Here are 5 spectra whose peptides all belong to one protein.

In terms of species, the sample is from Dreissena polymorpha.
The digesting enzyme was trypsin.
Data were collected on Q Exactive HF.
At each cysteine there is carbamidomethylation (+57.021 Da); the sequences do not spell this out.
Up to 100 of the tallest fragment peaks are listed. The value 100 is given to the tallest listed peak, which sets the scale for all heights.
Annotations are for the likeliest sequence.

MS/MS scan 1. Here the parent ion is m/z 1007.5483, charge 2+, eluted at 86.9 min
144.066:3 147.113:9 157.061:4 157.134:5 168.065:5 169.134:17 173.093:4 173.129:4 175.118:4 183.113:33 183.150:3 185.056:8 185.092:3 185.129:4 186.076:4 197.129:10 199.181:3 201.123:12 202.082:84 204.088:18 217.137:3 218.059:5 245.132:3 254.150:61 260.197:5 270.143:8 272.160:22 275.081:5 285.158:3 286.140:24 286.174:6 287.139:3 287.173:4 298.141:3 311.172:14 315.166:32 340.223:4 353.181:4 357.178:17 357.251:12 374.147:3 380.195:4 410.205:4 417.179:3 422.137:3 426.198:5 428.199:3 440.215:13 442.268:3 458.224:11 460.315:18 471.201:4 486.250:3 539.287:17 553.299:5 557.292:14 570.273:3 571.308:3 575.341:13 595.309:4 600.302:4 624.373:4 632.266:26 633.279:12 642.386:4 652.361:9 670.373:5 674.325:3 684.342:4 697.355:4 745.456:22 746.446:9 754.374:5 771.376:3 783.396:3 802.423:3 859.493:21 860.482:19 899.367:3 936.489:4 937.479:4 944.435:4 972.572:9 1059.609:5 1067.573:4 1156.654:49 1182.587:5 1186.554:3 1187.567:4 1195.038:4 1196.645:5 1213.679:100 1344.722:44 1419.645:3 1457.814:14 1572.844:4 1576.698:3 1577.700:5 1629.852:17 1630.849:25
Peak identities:
| m/z | ion |
|---|---|
| 147.113 | y1 |
| 157.134 | internal AI-CO |
| 173.093 | internal TA |
| 173.129 | a2 |
| 183.113 | b2-H2O |
| 185.092 | internal PS |
| 185.129 | internal AI |
| 201.123 | b2 |
| 217.137 | internal LM-CO |
| 245.132 | internal LM |
| 254.150 | b3-H2O |
| 260.197 | y2 |
| 272.160 | b3 |
| 285.158 | internal ING |
| 286.140 | internal IGD |
| 286.174 | internal TAI |
| 315.166 | internal SIN |
| 357.178 | internal AIGD |
| 417.179 | internal GDLM |
| 442.268 | b5 |
| 460.315 | y4 |
| 539.287 | b6-H2O |
| 557.292 | b6 |
| 575.341 | y5 |
| 642.386 | a7 |
| 652.361 | b7-H2O |
| 670.373 | b7 |
| 745.456 | y7 |
| 783.396 | b8-H2O |
| 859.493 | y8 |
| 937.479 | b10-H2O |
| 972.572 | y9 |
| 1059.609 | y10 |
| 1156.654 | y11 |
| 1196.645 | y12-NH3 |
| 1213.679 | y12 |
| 1344.722 | y13 |
| 1457.814 | y14 |
| 1572.844 | y15 |
| 1629.852 | y16 |
| 1630.849 | y16 isotope |
Match: VTAIGDLMGPSINGLDSLIK (prob. 0.99)

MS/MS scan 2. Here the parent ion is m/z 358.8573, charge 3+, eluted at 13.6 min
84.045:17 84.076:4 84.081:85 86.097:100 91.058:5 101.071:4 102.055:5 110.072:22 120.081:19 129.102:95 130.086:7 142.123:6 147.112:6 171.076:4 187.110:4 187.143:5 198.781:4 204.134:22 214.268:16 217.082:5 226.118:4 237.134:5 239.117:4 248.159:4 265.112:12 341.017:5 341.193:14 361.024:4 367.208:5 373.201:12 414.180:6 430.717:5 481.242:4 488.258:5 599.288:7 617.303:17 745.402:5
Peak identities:
| m/z | ion |
|---|---|
| 84.045 | Imm-E-H2O |
| 84.081 | Imm-K-NH3 |
| 86.097 | Imm-L/I |
| 102.055 | Imm-E |
| 110.072 | Imm-H |
| 120.081 | Imm-F |
| 129.102 | y1-H2O |
| 130.086 | y1-NH3 |
| 147.112 | y1 |
| 187.110 | y2-NH3 |
| 187.143 | a2 |
| 204.134 | y2 |
| 217.082 | internal TD |
| 341.193 | y3 |
| 373.201 | y6++ |
| 414.180 | internal EFH |
| 430.717 | y7++ |
| 481.242 | y8++ |
| 488.258 | y4 |
| 599.288 | y5-H2O |
| 617.303 | y5 |
| 745.402 | y6 |
Match: LTDKEFHGK (prob. 0.99)

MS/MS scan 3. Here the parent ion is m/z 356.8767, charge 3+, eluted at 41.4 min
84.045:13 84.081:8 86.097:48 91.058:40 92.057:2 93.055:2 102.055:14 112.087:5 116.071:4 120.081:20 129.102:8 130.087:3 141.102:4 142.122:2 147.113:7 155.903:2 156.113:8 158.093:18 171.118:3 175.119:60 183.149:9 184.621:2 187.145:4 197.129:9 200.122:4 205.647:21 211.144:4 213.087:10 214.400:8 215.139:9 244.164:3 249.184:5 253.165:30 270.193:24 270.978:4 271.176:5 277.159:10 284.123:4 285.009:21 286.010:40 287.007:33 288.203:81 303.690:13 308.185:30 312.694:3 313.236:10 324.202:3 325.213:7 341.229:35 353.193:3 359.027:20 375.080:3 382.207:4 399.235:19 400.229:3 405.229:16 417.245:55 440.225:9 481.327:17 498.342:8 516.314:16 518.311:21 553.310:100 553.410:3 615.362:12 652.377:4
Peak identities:
| m/z | ion |
|---|---|
| 84.045 | Imm-E-H2O |
| 86.097 | Imm-L/I |
| 102.055 | Imm-E |
| 112.087 | Imm-R-NH3 |
| 158.093 | y1-NH3 |
| 171.118 | b3++ |
| 175.119 | y1 |
| 200.122 | y3-H2O++ |
| 213.087 | internal PD |
| 253.165 | b2-NH3 |
| 270.193 | b2 |
| 271.176 | y2-NH3 |
| 277.159 | b5++ |
| 284.123 | internal APD |
| 288.203 | y2 |
| 313.236 | a3 |
| 324.202 | b3-NH3 |
| 341.229 | b3 |
| 382.207 | b7-H2O++ |
| 399.235 | y3-H2O |
| 417.245 | y3 |
| 440.225 | internal RAPD |
| 516.314 | y4 |
| 553.310 | b5 |
| 652.377 | b6 |
Match: LRAPDVELR (prob. 0.99)

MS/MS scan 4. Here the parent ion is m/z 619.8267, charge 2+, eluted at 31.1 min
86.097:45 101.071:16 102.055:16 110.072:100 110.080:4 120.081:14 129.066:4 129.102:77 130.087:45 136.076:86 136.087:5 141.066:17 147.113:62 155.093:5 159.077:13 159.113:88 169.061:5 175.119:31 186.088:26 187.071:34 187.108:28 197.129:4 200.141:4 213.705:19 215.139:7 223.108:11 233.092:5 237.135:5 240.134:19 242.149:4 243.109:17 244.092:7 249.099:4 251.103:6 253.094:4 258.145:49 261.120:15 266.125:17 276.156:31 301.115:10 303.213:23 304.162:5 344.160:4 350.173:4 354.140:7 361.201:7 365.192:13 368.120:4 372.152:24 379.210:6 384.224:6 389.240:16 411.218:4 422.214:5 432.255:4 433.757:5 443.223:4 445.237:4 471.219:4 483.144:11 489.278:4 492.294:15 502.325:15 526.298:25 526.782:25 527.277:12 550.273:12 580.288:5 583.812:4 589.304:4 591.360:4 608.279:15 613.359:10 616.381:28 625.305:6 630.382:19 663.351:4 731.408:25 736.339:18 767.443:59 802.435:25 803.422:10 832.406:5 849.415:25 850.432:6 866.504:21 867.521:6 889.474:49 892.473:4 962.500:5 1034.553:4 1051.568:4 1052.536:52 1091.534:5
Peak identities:
| m/z | ion |
|---|---|
| 86.097 | Imm-L/I |
| 102.055 | Imm-E |
| 136.076 | Imm-Y |
| 159.113 | a2 |
| 175.119 | y1 |
| 187.108 | b2 |
| 303.213 | y2 |
| 350.173 | b3 |
| 432.255 | y3 |
| 445.237 | y8++ |
| 526.782 | y9++ |
| 616.381 | y5 |
| 731.408 | y6 |
| 802.435 | y7 |
| 889.474 | y8 |
| 1052.536 | y9 |
Match: SVYSADAIEKR (prob. 0.90)

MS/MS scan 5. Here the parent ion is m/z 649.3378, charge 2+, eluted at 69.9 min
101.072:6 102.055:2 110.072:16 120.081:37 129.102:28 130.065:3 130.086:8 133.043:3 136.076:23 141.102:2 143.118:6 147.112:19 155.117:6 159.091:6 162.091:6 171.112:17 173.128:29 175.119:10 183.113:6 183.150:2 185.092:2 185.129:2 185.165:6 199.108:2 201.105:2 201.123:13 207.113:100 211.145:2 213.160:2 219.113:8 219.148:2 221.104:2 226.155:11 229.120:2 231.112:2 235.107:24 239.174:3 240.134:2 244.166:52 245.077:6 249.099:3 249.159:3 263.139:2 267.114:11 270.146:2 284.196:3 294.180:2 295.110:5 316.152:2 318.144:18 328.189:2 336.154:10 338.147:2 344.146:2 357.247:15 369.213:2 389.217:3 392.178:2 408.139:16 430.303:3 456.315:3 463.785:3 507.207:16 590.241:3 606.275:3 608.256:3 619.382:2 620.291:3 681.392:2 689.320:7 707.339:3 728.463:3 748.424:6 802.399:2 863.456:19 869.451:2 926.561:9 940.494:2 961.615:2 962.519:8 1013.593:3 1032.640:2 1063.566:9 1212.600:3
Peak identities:
| m/z | ion |
|---|---|
| 102.055 | Imm-E |
| 120.081 | Imm-F |
| 129.102 | y1-H2O |
| 130.086 | y1-NH3 |
| 136.076 | Imm-Y |
| 147.112 | y1 |
| 173.128 | internal TV-CO |
| 183.113 | internal TV-H2O |
| 183.150 | internal LP-CO |
| 185.165 | internal VL-CO |
| 201.123 | internal TV |
| 207.113 | a2 |
| 211.145 | internal LP |
| 213.160 | internal VL |
| 226.155 | y2-H2O |
| 235.107 | b2 |
| 244.166 | y2 |
| 245.077 | internal DE |
| 263.139 | internal YV |
| 316.152 | internal TVD |
| 318.144 | b3-H2O |
| 336.154 | b3 |
| 344.146 | internal VDE |
| 357.247 | y3 |
| 392.178 | internal EYV |
| 408.139 | internal DEY |
| 456.315 | y4 |
| 507.207 | internal VDEY |
| 619.382 | y5 |
| 748.424 | y6 |
| 863.456 | y7 |
| 962.519 | y8 |
| 1063.566 | y9 |
Match: SFTVDEYVLPK (prob. 0.99)

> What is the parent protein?
CD109 antigen (DPMN_116580, A0A9D4QU28).